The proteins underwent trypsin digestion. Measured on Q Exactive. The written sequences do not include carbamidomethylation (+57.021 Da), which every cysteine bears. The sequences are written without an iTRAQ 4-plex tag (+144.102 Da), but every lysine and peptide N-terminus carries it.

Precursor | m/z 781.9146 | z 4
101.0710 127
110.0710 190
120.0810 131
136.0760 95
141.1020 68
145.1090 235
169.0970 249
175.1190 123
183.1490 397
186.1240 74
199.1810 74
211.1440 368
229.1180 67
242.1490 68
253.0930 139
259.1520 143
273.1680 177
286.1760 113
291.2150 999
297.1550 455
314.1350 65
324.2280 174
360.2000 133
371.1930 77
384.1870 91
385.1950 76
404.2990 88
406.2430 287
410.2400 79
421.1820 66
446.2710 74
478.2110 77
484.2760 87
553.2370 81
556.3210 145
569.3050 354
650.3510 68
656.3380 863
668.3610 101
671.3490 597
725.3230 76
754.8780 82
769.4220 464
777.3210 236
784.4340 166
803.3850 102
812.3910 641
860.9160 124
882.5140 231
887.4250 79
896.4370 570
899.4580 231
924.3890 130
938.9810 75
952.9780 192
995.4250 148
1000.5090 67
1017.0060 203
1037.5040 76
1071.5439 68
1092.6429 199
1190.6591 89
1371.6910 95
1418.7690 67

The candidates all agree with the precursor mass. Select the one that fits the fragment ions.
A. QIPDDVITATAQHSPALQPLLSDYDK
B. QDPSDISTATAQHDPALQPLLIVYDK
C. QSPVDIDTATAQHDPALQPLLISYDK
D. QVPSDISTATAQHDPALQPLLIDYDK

Which one? C, QSPVDIDTATAQHDPALQPLLISYDK. Matches among the b and y ions: 5 for A, 6 for B, 22 for C and 8 for D.

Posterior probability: 99%
Ions assigned: 291.2150 is y(1); 656.3380 is y(4); 812.3910 is b(14)^2; 671.3490 is b(5); 896.4370 is b(16)^2; 769.4220 is y(5); 183.1490 is internal PL-CO; 211.1440 is internal PL; 569.3050 is y(3); 406.2430 is y(2); 169.0970 is internal PA; 145.1090 is intact tag; 899.4580 is b(7); 882.5140 is y(6); 1017.0060 is b(18)^2; 1092.6429 is y(8); 952.9780 is b(17)^2; 110.0710 is immonium H; 273.1680 is b(1); 324.2280 is internal PLL; 784.4340 is b(6); 556.3210 is b(4); 253.0930 is internal HD; 360.2000 is b(2); 101.0710 is immonium Q; 860.9160 is b(15)^2; 803.3850 is b(14)-H2O^2; 1371.6910 is b(12); 136.0760 is immonium Y; 754.8780 is b(13)^2; 887.4250 is b(16)-H2O^2; 410.2400 is internal PALQ; 1071.5439 is b(9); 242.1490 is internal LQ; 141.1020 is internal PA-CO; 229.1180 is internal DI; 1000.5090 is b(8); 421.1820 is internal HDPA